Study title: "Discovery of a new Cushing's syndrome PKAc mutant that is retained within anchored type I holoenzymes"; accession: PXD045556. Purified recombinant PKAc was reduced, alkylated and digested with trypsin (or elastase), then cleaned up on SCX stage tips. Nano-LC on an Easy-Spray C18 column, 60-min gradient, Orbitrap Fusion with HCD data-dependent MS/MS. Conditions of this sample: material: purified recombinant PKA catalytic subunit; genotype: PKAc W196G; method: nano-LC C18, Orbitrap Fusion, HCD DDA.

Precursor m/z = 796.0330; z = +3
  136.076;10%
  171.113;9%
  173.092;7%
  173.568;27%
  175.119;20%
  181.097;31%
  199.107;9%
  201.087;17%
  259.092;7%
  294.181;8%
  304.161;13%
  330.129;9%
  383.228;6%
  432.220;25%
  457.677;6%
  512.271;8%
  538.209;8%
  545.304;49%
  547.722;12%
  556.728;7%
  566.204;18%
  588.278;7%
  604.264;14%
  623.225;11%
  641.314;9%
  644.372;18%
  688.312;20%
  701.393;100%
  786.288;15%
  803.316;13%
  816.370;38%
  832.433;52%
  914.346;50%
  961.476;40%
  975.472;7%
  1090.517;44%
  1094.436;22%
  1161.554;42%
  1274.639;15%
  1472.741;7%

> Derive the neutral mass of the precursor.
The calculation (m/z − 1.00728) × 3 returns 2385.077 Da.

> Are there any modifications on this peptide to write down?
Yes, as follows: phosphorylation on S3.

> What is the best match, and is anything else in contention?
MPS[Phospho]AVGYQPTLAEEMGVLQER
Confidence in the match: 98%

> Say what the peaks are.
y6 701.39, y7 832.43, b8 914.35, y4 545.30, y9 1090.52, y10 1161.55, y8 961.48, b8-H3PO4 816.37, int(PT-H2O) 181.10, y3 432.22, b10-H2O 1094.44, y1 175.12, b7-H3PO4 688.31, b5 566.20, y5 644.37, int(AE) 201.09, y11 1274.64, b7 786.29, y2 304.16, b6 623.23, Imm-Y 136.08, int(PT) 199.11, int(AV) 171.11, int(AEE) 330.13, int(PTLAEE) 641.31, a5 538.21, int(PTLAE) 512.27, int(AE-CO) 173.09, y13 1472.74, int(EE) 259.09, int(PTLA) 383.23